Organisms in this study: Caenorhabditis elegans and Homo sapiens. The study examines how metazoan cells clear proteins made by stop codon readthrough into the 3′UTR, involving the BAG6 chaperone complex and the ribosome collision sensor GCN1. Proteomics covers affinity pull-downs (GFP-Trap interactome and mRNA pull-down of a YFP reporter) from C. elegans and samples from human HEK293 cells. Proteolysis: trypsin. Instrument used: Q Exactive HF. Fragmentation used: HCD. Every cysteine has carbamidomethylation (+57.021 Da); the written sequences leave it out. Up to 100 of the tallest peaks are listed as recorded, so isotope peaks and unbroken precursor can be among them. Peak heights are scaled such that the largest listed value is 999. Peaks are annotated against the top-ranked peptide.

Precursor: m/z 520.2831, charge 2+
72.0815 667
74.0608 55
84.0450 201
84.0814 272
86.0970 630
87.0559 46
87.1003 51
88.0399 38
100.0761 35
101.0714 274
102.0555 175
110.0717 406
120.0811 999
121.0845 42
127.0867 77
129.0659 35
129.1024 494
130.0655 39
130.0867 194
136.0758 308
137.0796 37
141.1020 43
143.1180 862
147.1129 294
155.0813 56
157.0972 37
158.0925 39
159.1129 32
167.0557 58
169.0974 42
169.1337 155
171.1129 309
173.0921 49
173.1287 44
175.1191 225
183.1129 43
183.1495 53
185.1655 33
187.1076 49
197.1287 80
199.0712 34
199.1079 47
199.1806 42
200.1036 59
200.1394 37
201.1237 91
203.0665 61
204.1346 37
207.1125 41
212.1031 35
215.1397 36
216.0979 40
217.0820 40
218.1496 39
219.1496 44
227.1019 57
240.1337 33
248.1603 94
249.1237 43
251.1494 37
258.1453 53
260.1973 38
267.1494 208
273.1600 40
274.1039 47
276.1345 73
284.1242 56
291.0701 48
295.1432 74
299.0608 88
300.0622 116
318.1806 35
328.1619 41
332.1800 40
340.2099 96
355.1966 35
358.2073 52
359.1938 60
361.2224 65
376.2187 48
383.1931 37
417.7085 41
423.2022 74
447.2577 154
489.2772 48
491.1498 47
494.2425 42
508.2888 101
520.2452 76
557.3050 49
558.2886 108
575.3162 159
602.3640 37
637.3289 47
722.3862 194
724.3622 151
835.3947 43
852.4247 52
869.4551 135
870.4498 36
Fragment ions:
imm. V 72.0815
imm. T 74.0608
imm. Q-NH3 84.0450
imm. K-NH3 84.0814
imm. Q 101.0714
imm. F 120.0811
imm. F M+1 121.0845
y1-H2O+ 129.1024
y1-NH3+ 130.0867
a2+ 143.1180
y1+ 147.1129
b2+ 171.1129
y2+ 248.1603
b3+ 318.1806
internal-QAQ 328.1619
y3-H2O+ 358.2073
y3-NH3+ 359.1938
y3+ 376.2187
internal-FFQ 423.2022
y4+ 447.2577
internal-FFQA 494.2425
y5-H2O+ 557.3050
y5-NH3+ 558.2886
y5+ 575.3162
y6+ 722.3862
y7-NH3+ 852.4247
y7+ 869.4551
Sequence: AVFFQAQTK
Est. probability: 0.99
Modified residues: none
Chemical formula: C49H74N12O13
Mass error: +1.7 ppm
Intensity explained: 52%
Protein's organism: Caenorhabditis elegans
Measured neutral mass: 1038.552 Da
Residues the ladder does not order: A1-V2